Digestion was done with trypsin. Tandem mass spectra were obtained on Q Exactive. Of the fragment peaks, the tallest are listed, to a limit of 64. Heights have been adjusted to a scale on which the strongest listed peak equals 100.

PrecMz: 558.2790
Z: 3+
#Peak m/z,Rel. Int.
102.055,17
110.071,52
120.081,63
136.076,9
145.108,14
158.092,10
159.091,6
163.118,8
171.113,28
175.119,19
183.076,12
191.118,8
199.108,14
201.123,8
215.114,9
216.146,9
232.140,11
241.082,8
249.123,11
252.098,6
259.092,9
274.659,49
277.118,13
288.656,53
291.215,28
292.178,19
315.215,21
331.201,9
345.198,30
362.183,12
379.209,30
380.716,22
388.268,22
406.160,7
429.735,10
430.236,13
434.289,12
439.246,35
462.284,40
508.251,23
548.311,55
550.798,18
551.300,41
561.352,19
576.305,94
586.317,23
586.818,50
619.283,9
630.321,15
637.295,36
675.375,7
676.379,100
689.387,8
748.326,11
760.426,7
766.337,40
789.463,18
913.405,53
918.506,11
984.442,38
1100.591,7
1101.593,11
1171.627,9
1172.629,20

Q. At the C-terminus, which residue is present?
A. Arginine, R.

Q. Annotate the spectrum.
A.
y1 175.12
y2 232.14
y3 379.21
y4 508.25
y5 637.30
y6 766.34
y7 913.41
y8 984.44
b1 292.18
b2 439.25
b3 576.31
b3(2+) 288.66
b4 689.39
b4(2+) 345.20
b5 760.43
b5(2+) 380.72
y1-NH3 158.09
y2-NH3 215.11
y3-NH3 362.18
y5-H2O 619.28
y6-H2O 748.33
a3 548.31
internal EE-H2O 241.08
internal FE-CO 249.12
internal EE 259.09
internal FE 277.12
internal FEE 406.16
E immonium 102.06
H immonium 110.07
F immonium 120.08
intact tag 145.11

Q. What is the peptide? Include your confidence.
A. [+144.1021]-FFHLAFEEEFGR - firm, 99%

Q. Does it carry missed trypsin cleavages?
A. It has none.